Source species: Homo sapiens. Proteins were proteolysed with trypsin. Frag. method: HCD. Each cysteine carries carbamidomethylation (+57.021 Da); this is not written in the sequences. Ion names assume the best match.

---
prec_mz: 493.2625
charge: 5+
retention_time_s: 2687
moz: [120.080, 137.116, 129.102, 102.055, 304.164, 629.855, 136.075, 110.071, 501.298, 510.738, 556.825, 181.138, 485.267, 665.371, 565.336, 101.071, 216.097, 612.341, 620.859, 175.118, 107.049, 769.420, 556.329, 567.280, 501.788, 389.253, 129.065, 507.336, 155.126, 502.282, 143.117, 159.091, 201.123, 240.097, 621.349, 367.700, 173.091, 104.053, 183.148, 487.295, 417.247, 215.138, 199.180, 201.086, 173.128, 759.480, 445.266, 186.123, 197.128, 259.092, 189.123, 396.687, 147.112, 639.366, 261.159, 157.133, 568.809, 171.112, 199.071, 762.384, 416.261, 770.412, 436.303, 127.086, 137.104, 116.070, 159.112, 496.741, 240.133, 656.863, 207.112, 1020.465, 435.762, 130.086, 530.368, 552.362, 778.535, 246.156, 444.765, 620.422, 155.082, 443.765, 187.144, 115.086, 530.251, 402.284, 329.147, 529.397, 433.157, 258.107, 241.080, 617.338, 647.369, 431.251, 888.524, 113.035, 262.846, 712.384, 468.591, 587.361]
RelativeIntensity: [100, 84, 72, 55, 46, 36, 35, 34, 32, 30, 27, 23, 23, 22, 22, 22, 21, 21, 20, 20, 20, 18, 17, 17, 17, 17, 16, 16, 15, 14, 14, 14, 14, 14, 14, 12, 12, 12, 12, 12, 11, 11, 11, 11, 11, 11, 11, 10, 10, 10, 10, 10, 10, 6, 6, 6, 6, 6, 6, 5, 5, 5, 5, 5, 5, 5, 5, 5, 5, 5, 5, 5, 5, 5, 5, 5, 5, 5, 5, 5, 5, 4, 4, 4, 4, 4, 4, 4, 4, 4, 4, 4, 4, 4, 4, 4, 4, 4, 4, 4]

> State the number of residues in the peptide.
It has 21 residues.

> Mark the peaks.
[(147.112, "y1 +K"), (402.284, "y3 +RV"), (530.368, "y4 +K"), (759.480, "y6 +QT"), (888.524, "y7 +E"), (444.765, "y7²⁺"), (565.336, "y9²⁺ +QL"), (629.855, "y10²⁺ +E"), (665.371, "y11²⁺ +A"), (240.133, "b2 +[Gln->pyro-Glu]-QK"), (762.384, "b7"), (1020.465, "b9 +EE"), (510.738, "b9²⁺"), (567.280, "b10²⁺ +L"), (129.102, "y1-H2O"), (130.086, "y1-NH3"), (435.762, "y7-H2O²⁺"), (556.329, "y9-H2O²⁺"), (556.825, "y9-NH3²⁺"), (620.859, "y10-H2O²⁺"), (621.349, "y10-NH3²⁺"), (656.863, "y11-NH3²⁺"), (329.147, "internal AEQ"), (101.071, "Imm-Q"), (102.055, "Imm-E"), (110.071, "Imm-H")]

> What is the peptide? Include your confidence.
[Gln->pyro-Glu]-QKHSQAVEELAEQLEQTKRVK
ID confidence: 99%

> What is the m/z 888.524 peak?
The identity of the m/z 888.524 peak is y7: the last 7 residues (EQTKRVK), charge 1+.

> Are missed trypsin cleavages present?
Total missed: 3 (after K2, K18 and R19).

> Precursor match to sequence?
By calculation the m/z is 493.2658, which means an error of -6.6 ppm.